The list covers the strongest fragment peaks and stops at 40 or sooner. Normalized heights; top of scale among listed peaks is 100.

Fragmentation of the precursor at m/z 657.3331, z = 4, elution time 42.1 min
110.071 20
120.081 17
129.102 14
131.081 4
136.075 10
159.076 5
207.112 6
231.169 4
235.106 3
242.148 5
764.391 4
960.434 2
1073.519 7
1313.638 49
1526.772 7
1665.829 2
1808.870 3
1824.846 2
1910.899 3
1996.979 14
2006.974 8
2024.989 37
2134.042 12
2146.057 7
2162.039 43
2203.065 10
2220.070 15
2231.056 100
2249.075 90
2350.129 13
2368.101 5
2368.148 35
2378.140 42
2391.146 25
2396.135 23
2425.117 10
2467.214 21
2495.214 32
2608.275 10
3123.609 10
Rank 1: FRGGEKVGEHNGGRDLDSLHSFVL
Probability: 0.85
Theoretical neutral mass: 2625.3048 Da | Mass error: -0.6 ppm | Bond coverage: 6 of 23 | Protein match: Thioredoxin domain-containing protein 5 (Txndc5, Q91W90) | Position in protein: 387-410 | Residues the ladder does not order: F1-D17, S18-L19
Ions assigned:
110.071 20 Imm-H
120.081 17 Imm-F
129.102 14 ?
131.081 4 ?
136.075 10 ?
159.076 5 ?
207.112 6 int. SF-CO
231.169 4 y2+
235.106 3 int. SF
242.148 5 ?
764.391 4 ?
960.434 2 ?
1073.519 7 ?
1313.638 49 ?
1526.772 7 ?
1665.829 2 ?
1808.870 3 ?
1824.846 2 b17+
1910.899 3 ?
1996.979 14 a19+
2006.974 8 b19-H2O+
2024.989 37 b19+
2134.042 12 a20+
2146.057 7 ?
2162.039 43 b20+
2203.065 10 ?
2220.070 15 ?
2231.056 100 b21-H2O+
2249.075 90 b21+
2350.129 13 ?
2368.101 5 ?
2368.148 35 a22+
2378.140 42 b22-H2O+
2391.146 25 ?
2396.135 23 b22+
2425.117 10 ?
2467.214 21 a23+
2495.214 32 b23+
2608.275 10 ?
3123.609 10 ?

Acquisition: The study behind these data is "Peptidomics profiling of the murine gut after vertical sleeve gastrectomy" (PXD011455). The sample derives from Mus musculus. Sample details: extract: 80% acetonitrile supernatant, HLB solid phase extraction, reduced and alkylated peptides. No protease step here; the peptides were measured undigested. Note that the instrument was Q Exactive.